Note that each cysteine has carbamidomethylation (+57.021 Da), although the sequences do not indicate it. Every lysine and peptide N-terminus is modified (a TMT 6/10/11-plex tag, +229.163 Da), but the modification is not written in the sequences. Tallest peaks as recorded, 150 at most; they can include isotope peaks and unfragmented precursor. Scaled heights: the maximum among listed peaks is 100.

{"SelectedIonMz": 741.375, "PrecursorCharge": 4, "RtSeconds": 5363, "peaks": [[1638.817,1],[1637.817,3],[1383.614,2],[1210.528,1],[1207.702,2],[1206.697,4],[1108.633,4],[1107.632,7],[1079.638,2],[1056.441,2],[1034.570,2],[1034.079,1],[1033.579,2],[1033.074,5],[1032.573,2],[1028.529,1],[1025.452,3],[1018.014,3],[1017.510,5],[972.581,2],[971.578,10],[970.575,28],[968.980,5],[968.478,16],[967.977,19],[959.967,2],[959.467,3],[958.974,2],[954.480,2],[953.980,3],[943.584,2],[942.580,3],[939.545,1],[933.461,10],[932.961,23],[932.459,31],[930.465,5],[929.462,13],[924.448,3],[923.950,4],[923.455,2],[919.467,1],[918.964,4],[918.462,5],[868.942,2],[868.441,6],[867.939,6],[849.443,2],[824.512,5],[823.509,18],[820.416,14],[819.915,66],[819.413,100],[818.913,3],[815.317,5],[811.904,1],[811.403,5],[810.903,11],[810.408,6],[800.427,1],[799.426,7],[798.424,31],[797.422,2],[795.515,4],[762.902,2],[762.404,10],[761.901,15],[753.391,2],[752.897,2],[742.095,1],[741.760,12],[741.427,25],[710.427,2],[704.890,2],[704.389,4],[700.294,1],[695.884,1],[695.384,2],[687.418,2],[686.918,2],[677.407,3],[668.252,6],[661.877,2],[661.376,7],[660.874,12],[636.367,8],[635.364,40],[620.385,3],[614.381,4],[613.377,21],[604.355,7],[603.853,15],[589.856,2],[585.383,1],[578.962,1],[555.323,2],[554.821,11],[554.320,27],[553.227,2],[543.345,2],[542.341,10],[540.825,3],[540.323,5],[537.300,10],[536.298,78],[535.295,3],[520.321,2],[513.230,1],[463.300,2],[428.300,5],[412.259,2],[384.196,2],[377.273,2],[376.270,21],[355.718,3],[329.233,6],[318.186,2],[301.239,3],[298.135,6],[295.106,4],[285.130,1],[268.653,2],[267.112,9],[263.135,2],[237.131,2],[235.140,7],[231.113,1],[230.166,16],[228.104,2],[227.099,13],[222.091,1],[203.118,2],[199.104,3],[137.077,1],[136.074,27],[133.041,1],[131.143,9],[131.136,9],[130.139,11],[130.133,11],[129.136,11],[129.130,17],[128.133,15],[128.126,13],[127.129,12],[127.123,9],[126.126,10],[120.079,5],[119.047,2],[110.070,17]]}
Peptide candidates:
* VVNAPIFHVNSDDPEAVMYVCK (confidence 99%)
PTMs: only the fixed ones
Explained intensity: 89%
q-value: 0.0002
Protein: 2-oxoglutarate dehydrogenase complex component E1 (Ogdh, Q60597)
Protein's organism: Mus musculus
Fragment matches: 819.413 [b13++]; 536.298 [y2]; 819.915 [b13++ iso1]; 635.364 [y3]; 932.459 [b15++]; 798.424 [y4]; 970.575 [b7]; 554.320 [b8++]; 136.074 [imm Y]; 932.961 [b15++ iso1]; 613.377 [b4]; 376.270 [y1]; 967.977 [b16++]; 823.509 [b6]; 110.070 [imm H]; 129.130 [tag reporter]; 230.166 [cleaved tag]; 968.478 [b16++ iso1]; 603.853 [b9++]; 128.133 [tag reporter]; 761.901 [b12++]; 820.416 [b13++ iso2]; 929.462 [y5]; 128.126 [tag reporter]; 227.099 [int PE]; 660.874 [b10++]; 127.129 [tag reporter]; 130.133 [tag reporter]; 810.903 [b13-NH3++]; 129.136 [tag reporter]; 554.821 [b8++ iso1]; 130.139 [tag reporter]; 537.300 [y2 iso1]; 971.578 [b7 iso1]; 126.126 [tag reporter]; 933.461 [b15++ iso2]; 762.404 [b12++ iso1]; 542.341 [b3]; 267.112 [int MY-CO]; 127.123 [tag reporter]; 131.143 [tag reporter]; 131.136 [tag reporter]; 636.367 [y3 iso1]; 799.426 [y4 iso1]; 604.355 [b9++ iso1]; 1107.632 [b8]; 661.376 [b10++ iso1]; 235.140 [int YV-CO]; 810.408 [b13-H2O++]; 867.939 [b14++]; 329.233 [b1]; 298.135 [int PEA]; 868.441 [b14++ iso1]; 428.300 [b2]; 824.512 [b6 iso1]; 120.079 [imm F]; 811.403 [b13-NH3++ iso1]; 1017.510 [b17++]; 968.980 [b16++ iso2]; 930.465 [y5 iso1]; 614.381 [b4 iso1]; 923.950 [b15-NH3++]; 1206.697 [b9]; 1108.633 [b8 iso1]; 704.389 [b11++]; 795.515 [a6]; 295.106 [int MY]; 1018.014 [b17++ iso1]; 924.448 [b15-NH3++ iso1]; 959.467 [b16-NH3++]; 942.580 [a7]; 301.239 [a1]; 199.104 [int PE-CO]; 1637.817 [b13]; 704.890 [b11++ iso1]; 923.455 [b15-H2O++]; 228.104 [int PE iso1]; 762.902 [b12++ iso2]; 318.186 [y3++]; 695.384 [b11-H2O++]; 377.273 [y1 iso1]; 958.974 [b16-H2O++]; 555.323 [b8++ iso2]; 959.967 [b16-NH3++ iso1]; 263.135 [int YV]; 710.427 [b5]; 868.942 [b14++ iso2]; 752.897 [b12-H2O++]; 268.653 [y2++]; 1207.702 [b9 iso1]; 661.877 [b10++ iso2]; 943.584 [a7 iso1]; 1079.638 [a8]; 384.196 [int FHV]; 237.131 [int HV]; 972.581 [b7 iso2]; 203.118 [int VM-CO]; 543.345 [b3 iso1]; 137.077 [imm Y iso1]; 231.113 [int VM]; 585.383 [a4]; 811.904 [b13-NH3++ iso2]; 133.041 [imm C(cam)]; 1028.529 [y6]; 800.427 [y4 iso2]; 1638.817 [b13 iso1]; 695.884 [b11-H2O++ iso1]; 285.130 [int FH]

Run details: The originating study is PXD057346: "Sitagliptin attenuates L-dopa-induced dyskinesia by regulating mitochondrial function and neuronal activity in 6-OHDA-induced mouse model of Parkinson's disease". This sample is of Mus musculus origin. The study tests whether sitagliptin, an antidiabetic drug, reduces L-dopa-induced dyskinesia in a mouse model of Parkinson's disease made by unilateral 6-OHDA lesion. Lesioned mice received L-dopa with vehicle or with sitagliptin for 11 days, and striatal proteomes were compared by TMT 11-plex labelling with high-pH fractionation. Sample details: run type: fraction series; material: striatum; mixed conditions: vehicle + L-dopa and sitagliptin + L-dopa; fraction: fraction 07. Enzyme: trypsin. How were the spectra acquired? On Orbitrap Exploris 240, using HCD.